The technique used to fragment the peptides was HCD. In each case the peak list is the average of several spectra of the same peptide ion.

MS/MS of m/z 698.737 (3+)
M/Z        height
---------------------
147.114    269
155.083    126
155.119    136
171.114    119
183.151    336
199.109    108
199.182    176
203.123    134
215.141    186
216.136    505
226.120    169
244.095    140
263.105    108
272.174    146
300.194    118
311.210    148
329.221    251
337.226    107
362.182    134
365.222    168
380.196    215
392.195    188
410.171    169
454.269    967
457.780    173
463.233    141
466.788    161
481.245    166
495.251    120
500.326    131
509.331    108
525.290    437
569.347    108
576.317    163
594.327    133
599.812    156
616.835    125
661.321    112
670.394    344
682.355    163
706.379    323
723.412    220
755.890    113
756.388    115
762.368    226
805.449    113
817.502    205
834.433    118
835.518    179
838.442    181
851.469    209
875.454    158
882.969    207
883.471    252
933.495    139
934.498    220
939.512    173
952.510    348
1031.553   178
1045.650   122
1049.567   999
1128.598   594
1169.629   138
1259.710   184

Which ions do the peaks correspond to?
147.114 (y1 +K) | 723.412 (y6) | 851.469 (y7 +Q) | 952.510 (y8 +T) | 1049.567 (y9 +P) | 525.290 (y9^2) | 1259.710 (y11 +PL) | 380.196 (b3 +ELH) | 481.245 (b4 +T) | 594.327 (b5 +I) | 835.518 (b7 +KL) | 466.788 (b8^2 +P) | 1045.650 (b9 +L) | 706.379 (y6-NH3) | 834.433 (y7-NH3) | 934.498 (y8-H2O) | 1031.553 (y9-H2O) | 362.182 (b3-H2O) | 463.233 (b4-H2O) | 576.317 (b5-H2O) | 817.502 (b7-H2O) | 457.780 (b8-H2O^2) | 215.141 (a2) | 171.114 (internal-PT-CO) | 199.109 (internal-PT)

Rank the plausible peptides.
ELHTIKLPLPTQYQTAIK (99%)

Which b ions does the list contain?
b3, b4, b5, b7, b8 and b9.

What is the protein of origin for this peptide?
RNA polymerase-associated protein RapA (rapA, P60240), residues 432 to 449.

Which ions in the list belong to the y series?
y1, y6, y7, y8, y9 and y11.